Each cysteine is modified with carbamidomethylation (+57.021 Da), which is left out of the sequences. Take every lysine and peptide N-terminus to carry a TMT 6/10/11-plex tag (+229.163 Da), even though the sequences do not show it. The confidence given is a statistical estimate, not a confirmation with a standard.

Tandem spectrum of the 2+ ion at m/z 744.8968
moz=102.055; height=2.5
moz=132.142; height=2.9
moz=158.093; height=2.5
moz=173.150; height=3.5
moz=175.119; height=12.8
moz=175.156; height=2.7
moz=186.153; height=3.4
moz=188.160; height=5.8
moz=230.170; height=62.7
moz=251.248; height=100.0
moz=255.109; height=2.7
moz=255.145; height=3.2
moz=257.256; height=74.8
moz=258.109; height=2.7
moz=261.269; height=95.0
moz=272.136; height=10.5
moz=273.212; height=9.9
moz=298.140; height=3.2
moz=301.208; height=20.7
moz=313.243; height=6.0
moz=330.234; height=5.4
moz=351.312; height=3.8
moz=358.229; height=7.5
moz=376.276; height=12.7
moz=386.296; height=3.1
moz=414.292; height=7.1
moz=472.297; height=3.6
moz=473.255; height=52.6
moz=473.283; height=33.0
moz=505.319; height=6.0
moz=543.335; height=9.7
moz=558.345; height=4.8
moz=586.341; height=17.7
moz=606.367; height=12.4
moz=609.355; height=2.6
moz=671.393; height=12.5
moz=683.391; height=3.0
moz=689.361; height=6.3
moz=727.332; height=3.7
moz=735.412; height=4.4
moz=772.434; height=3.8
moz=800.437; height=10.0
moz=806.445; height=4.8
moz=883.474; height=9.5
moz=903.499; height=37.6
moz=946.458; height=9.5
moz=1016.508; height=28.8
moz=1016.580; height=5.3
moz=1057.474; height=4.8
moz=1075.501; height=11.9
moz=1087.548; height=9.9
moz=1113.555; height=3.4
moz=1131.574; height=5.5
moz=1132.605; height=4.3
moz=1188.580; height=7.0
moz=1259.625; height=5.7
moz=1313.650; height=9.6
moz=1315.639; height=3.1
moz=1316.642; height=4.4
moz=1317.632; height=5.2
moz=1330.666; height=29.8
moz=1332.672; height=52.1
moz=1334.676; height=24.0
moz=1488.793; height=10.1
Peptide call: AIEQETDAINR
Estimated probability: 99%
Chemical formula: C59[13C]4H106N17[15N]O23; Backbone bonds with an ion: 8 of 10; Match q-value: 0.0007; Neutral mass: 1487.779 Da; Order not fixed by the main ion series: T6-D7, I9-N10
Fragment annotation: 102.055 = imm(E) | 158.093 = y1-17 | 175.119 = y1 | 230.170 = cleaved tag | 272.136 = y2-17 | 273.212 = a1 | 301.208 = b1 | 386.296 = a2 | 414.292 = b2 | 473.283 = y4 | 543.335 = b3 | 671.393 = b4 | 689.361 = y6 | 800.437 = b5 | 883.474 = b6-18 | 946.458 = y8 | 1016.508 = b7 | 1075.501 = y9 | 1087.548 = b8 | 1188.580 = y10 | 1488.793 = p
Apparently also in the isolation window: QDLPAETEK [z=2] - 376.276 = y1 | 473.255 = b2 | 505.319 = y2 | 586.341 = b3 | 606.367 = y3 | 683.391 = b4 | 735.412 = y4 | 806.445 = y5 | 903.499 = y6 | 1016.580 = y7

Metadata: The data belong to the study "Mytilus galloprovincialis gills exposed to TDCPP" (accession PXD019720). The biological material was derived from Mytilus galloprovincialis. The sample: run type: fraction series; material: gills; mixed conditions: control, solvent control (acetone) and TDCPP 10 µg/L at 7 and 28 days; extract: high pH reversed-phase peptide fraction; fraction: fraction 1. The protein sample was treated with trypsin for digestion. MS used: LTQ Orbitrap Elite.